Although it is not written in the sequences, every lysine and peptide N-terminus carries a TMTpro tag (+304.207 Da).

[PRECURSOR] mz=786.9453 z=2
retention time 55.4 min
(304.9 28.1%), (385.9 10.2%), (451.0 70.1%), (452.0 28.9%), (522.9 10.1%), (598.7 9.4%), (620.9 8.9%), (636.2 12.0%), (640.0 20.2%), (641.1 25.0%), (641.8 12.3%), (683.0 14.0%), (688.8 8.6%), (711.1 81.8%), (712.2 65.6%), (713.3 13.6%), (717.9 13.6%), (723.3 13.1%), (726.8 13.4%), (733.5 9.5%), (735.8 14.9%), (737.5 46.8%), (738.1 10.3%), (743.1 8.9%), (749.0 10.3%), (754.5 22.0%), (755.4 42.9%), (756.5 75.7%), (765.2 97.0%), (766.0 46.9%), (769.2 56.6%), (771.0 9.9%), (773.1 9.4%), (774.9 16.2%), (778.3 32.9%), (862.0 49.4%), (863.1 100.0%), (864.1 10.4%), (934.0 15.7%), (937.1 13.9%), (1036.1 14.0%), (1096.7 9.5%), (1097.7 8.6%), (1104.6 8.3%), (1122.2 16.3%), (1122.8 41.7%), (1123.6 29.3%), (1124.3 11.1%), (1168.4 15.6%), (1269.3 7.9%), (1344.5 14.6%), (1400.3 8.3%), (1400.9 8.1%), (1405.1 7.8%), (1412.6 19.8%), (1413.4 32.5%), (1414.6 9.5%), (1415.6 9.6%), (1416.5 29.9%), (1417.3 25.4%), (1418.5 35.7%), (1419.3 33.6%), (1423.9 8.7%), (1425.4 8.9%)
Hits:
#1 TAYAPQADK (prob. 0.95)
Calculated mass: 1571.8805 Da; Precursor mass error: -2.8 ppm; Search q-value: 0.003; Observed mass: 1571.876 Da; Order taken from the database: T1-Y3, Q6-D8
Ion assignments:
  451.0 y1
  765.2 y4
  862.0 y5
  640.0 b3
  711.1 b4
  1122.2 b8
  452.0 y1 13C

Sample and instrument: The biological material was derived from Bacillus phage SPO1. The study asks which proteins in Bacillus phage SPO1-infected cell lysate bind the bacterial immune signal 3′3′-cGAMP, as part of discovering the anti-CBASS protein Acb4. Lysates were incubated with buffer, 3′3′-cGAMP or 3′3′-cGG, heated across a temperature gradient, and the soluble proteins were compared by TMT-multiplexed proteome integral solubility alteration (PISA) proteomics. Recorded for this sample: material: phage-infected cell lysate; extract: soluble protein after heat treatment (PISA); multiplexed conditions: buffer control, 3′3′-cGAMP 200 µM, 3′3′-cGG 200 µM; heat gradient 48–58 °C. Digestion enzyme: trypsin. Instrument: Orbitrap Eclipse; fragmentation: CID. Fragment m/z values are accurate only to about 0.5.